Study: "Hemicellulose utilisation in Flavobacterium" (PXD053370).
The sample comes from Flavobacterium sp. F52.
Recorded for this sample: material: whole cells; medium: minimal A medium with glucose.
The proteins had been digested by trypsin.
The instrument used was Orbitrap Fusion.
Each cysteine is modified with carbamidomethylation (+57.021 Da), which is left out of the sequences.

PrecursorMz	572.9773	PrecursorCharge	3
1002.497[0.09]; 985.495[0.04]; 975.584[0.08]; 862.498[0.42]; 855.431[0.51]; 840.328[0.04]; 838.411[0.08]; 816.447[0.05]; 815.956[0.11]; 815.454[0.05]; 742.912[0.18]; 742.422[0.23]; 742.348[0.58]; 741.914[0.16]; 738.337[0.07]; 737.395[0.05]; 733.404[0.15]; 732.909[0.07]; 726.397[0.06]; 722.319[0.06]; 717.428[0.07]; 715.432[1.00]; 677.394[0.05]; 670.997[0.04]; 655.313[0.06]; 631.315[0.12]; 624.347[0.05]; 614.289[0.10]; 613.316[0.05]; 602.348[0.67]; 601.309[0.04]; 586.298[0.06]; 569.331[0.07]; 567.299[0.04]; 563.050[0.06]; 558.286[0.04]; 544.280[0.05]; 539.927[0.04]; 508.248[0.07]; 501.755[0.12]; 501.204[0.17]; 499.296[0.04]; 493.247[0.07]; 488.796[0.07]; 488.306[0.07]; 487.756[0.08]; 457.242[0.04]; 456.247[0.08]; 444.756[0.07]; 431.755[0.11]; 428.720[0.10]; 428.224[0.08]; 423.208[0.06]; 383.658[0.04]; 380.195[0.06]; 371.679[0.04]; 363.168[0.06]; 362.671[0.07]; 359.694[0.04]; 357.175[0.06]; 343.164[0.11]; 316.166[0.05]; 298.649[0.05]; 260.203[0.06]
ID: SFEHLQLFLNEVLK - 0.90
Calculated mass: 1715.9247 Da; Precursor mass error: -8.5 ppm; Explained intensity: 70%; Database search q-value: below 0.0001; Order taken from the database: E11-K14
Peak identities: 715.432 is y6 | 602.348 is y5 | 742.348 is b6 | 855.431 is b7 | 862.498 is y7 | 742.422 is y12++ isotope | 501.204 is b4 | 741.914 is y12++ | 733.404 is y12-NH3++ | 501.755 is b8++ | 431.755 is y7++ | 614.289 is b5 | 1002.497 is b8 | 428.224 is b7++ | 838.411 is b7-NH3 | 975.584 is y8 | 362.671 is b6-H2O++ | 732.909 is y12-H2O++ | 508.248 is internal EHLQ | 493.247 is b8-NH3++ | 488.306 is y4 | 357.175 is internal LNE | 363.168 is b6-NH3++ | 586.298 is a5 | 815.454 is y13++ | 677.394 is y11++ | 298.649 is b5-H2O++ | 371.679 is b6++ | 567.299 is p-NH3+++